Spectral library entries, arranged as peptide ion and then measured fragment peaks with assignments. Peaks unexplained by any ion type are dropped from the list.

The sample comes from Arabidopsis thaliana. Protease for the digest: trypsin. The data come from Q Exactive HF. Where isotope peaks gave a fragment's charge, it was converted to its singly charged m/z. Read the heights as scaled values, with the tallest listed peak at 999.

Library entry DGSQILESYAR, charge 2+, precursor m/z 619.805
86.0970,345 imm. L/I
101.0713,110 imm. Q
136.0760,68 imm. Y
145.0609,51 a2+
173.0558,161 b2+
175.1191,131 y1+
198.0874,49 internal-SQ-H2O
215.1385,60 internal-LE-CO
216.0981,143 internal-SQ
232.0925,53 a3+
242.0773,159 b3-H2O+
243.1331,43 internal-LE
246.1560,50 y2+
260.0861,111 b3+
370.1352,302 b4-H2O+
388.1461,210 b4+
409.2204,53 y3+
473.2367,58 a5+
483.2211,43 b5-H2O+
496.2516,307 y4+
501.2297,97 b5+
726.3288,217 b7-NH3+
738.3785,999 y6+
851.4623,508 y7+
961.5089,120 y8-H2O+
962.4929,58 y8-NH3+
979.5228,71 y8+
Confidence: confident, 99%

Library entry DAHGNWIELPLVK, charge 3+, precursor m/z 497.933
110.0716,85 imm. H
129.1021,94 y1-H2O+
147.1127,115 y1+
159.0912,238 imm. W
228.6630,92 y4++
246.1816,204 y2+
310.2122,173 internal-PLV
324.1284,68 b3+
332.6274,91 b6-NH3++
340.1868,80 internal-ELP
341.1400,88 b6++
453.2715,76 internal-IELP
456.3181,695 y4+
495.1943,332 b5+
569.4023,209 y5+
653.2783,608 a6+
680.4326,111 y6-H2O+
681.2735,999 b6+
698.4457,910 y6+
794.3580,63 b7+
923.3918,109 b8+
Confidence: probable, 90%

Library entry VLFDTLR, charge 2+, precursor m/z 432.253
72.0814,625 imm. V
74.0607,28 imm. T
86.0969,831 imm. L/I
88.0398,24 imm. D
112.0871,10 imm. R-NH3
120.0809,297 imm. F
175.1189,146 y1+
185.1647,999 a2+
187.1443,23 internal-TL-CO
197.1285,10 internal-TL-H2O
213.1596,306 b2+
215.1390,24 internal-TL
233.1647,80 internal-LF-CO
235.1078,24 internal-FD-CO
261.1596,22 internal-LF
263.1021,25 internal-FD
288.2035,18 y2+
326.1760,23 y5++
389.2501,200 y3+
504.2771,204 y4+
651.3456,738 y5+
764.4305,106 y6+
Confidence: confident, 99%

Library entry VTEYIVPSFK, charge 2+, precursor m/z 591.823
84.0449,46 imm. E-H2O
84.0814,61 imm. K-NH3
86.0969,466 imm. L/I
102.0553,82 imm. E
120.0809,210 imm. F
129.1021,129 y1-H2O+
130.0863,58 y1-NH3+
136.0756,183 imm. Y
147.1128,77 y1+
173.1284,539 a2+
183.1127,303 b2-H2O+
185.0922,41 internal-PS
185.1646,62 internal-IV-CO
201.1233,346 b2+
203.1025,133 internal-TE-CO
213.0873,43 internal-TE-H2O
213.1597,58 internal-IV
231.0973,167 internal-TE
265.1173,73 internal-EY-CO
277.1537,53 y2-NH3+
293.1125,75 internal-EY
294.1808,70 y2+
312.1546,245 b3-H2O+
330.1651,83 b3+
332.1603,38 internal-PSF
381.2145,50 y3+
388.1852,69 internal-EYI-H2O
394.1599,82 internal-TEY
406.1966,69 internal-EYI
460.2556,70 y4-H2O+
478.2659,999 y4+
493.2259,52 b4+
507.2434,42 internal-TEYI
577.3344,319 y5+
690.4189,231 y6+
853.4798,354 y7+
982.5231,249 y8+
1083.5691,92 y9+
Confidence: confident, 99%

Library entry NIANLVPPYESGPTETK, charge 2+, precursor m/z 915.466
186.0877,17 internal-AN
200.1391,60 a2+
228.1341,83 b2+
299.1712,97 b3+
327.2023,26 internal-NLV
396.1850,17 b4-NH3+
398.2404,23 internal-ANLV
413.2134,84 b4+
498.3034,37 a5+
509.2714,59 b5-NH3+
526.2981,182 b5+
597.3713,25 a6+
608.3405,79 b6-NH3+
625.3666,86 b6+
632.3248,19 y6+
719.3568,28 y7+
848.3993,13 y8+
1011.4634,15 y9+
1108.5085,24 y10+
1187.5577,44 y11-H2O+
1205.5674,999 y11+
1304.6346,88 y12+
1531.7563,19 y14+
Confidence: confident, 99%

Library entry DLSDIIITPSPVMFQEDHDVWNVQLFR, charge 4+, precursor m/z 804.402
227.1752,65 internal-II
229.1183,175 b2+
284.1606,46 internal-SPV
316.1501,157 b3+
322.1870,36 y2+
328.2224,33 internal-IIT
342.2013,45 internal-DII
381.2127,32 internal-PSPV
413.1671,38 b4-H2O+
429.2344,103 internal-LSDI
431.1766,209 b4+
435.2689,51 y3+
516.2656,82 a5+
526.2480,46 b5-H2O+
544.2604,205 b5+
563.3301,148 y4+
639.3345,55 b6-H2O+
657.3468,180 b6+
662.3970,73 y5+
770.4323,36 b7+
853.4665,24 b8-H2O+
962.5210,146 y7+
973.9470,32 y15-NH3++
1061.5887,74 y8+
1124.0432,83 y18++
1172.5691,267 y19++
1176.6130,78 y9+
1313.6752,61 y10+
1428.7014,34 y11+
1557.7433,58 y12+
1667.7784,40 y13-H2O+
1685.7903,58 y13+
1832.8665,267 y14+
1963.9095,434 y15+
2062.9773,139 y16+
2142.0029,69 y17-H2O+
2160.0303,999 y17+
2327.0996,92 y19-NH3+
2344.1130,152 y19+
2445.1658,305 y20+
Confidence: confident, 99%